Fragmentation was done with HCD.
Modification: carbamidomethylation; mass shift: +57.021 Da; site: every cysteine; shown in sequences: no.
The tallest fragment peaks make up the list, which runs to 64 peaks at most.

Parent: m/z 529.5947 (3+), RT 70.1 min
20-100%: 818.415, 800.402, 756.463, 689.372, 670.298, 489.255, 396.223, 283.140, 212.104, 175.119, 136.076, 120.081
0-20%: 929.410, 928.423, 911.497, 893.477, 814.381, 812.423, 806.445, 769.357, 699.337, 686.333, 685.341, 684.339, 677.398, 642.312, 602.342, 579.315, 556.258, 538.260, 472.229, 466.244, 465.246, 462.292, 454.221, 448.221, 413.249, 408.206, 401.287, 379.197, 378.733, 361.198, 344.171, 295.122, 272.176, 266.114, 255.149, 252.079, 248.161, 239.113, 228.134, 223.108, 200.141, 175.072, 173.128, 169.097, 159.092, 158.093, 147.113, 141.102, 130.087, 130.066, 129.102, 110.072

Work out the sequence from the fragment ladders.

Precursor at m/z 529.5947 and 3+, hence neutral mass 1585.762 Da.

y series, read from the C-terminus, starting from water plus a proton (19.018):
y1 175.119: +156.101 = R
y2 361.198: +186.079 = W
y3 489.255: +128.057 = Q
y4 602.342: +113.087 = L/I
y5 689.372: +87.030 = S
y6 818.415: +129.043 = E
How far from the last y ion to MH+? 768.35 = unidentified residues

We read the b series from the N-terminus, starting from a proton (1.007):
b2 212.104: +211.097 = perhaps N + P (order unknown)
b3 283.140: +71.036 = A
b4 396.223: +113.083 = L/I
b5 556.258: +160.035 = C(+57.02)
b6 670.298: +114.040 = N

Between the cleavages of b 670.298 and y 818.415, by the precursor mass: 99.06 = V

That gives [gap 211.097]ALCNVESLQWR; these steps do not settle the rest. Leu and Ile weigh the same, so both are written L.

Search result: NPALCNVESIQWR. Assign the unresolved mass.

211.097: NP, 211.096 by calculation
Calculated mass 1585.767 Da; observed 1585.762 Da.

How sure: 99%
Fragment matches:
- 141.102: int. PA-28
- 158.093: y1-17
- 159.092: immonium W
- 169.097: int. PA
- 175.119: y1
- 212.104: b2
- 266.114: b3-17
- 283.140: b3
- 344.171: y2-17
- 361.198: y2
- 379.197: b4-17
- 396.223: b4
- 472.229: y3-17
- 489.255: y3
- 556.258: b5
- 602.342: y4
- 670.298: b6
- 689.372: y5
- 800.402: y6-18
- 818.415: y6